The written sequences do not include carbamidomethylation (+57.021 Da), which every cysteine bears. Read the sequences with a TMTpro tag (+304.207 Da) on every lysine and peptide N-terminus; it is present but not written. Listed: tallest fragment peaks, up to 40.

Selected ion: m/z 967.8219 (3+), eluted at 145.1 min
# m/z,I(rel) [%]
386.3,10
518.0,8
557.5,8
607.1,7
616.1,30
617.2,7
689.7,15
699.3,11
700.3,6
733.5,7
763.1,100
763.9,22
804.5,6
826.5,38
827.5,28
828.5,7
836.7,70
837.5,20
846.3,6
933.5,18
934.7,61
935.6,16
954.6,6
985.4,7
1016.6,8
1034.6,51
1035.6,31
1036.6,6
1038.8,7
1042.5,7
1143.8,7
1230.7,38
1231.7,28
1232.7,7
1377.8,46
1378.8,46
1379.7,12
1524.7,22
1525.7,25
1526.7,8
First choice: LDLSAETPVFPGN(+0.98)GDEQPLTENPR (0.75)
Neutral mass: 2900.444 Da
Assigned peaks:
y3: 386.3
y7: 826.5
y8: 954.6
y14: 1524.7
y14^2: 763.1
y15^2: 836.7
y17^2: 934.7
b4: 733.5
b5: 804.5
b6: 933.5
b7: 1034.6
b7^2: 518.0
b9: 1230.7
b10: 1377.8
b10^2: 689.7
b19^2: 1143.8
b7-18: 1016.6
b9^2 or y5: 616.1
b7 13C: 1035.6
b9 13C: 1231.7
b10 13C: 1378.8
y14 13C: 1525.7

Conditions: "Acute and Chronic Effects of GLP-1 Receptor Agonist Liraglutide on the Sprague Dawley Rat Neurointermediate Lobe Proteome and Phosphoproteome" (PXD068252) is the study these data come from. Species of origin: Rattus norvegicus. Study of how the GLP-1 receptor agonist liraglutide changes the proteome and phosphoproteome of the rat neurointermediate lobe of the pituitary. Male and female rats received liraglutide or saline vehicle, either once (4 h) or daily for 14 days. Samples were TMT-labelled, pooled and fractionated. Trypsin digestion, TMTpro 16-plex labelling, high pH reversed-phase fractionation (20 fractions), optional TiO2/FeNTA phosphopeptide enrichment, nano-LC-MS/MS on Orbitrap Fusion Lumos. Experimental condition: material: neurointermediate lobe of pituitary; strain: Sprague Dawley; fraction: 12. Protease for the digest: trypsin. The peptide ions were fragmented by CID; the mass spectrometer was Orbitrap Fusion Lumos. Fragment m/z values are accurate only to about 0.5.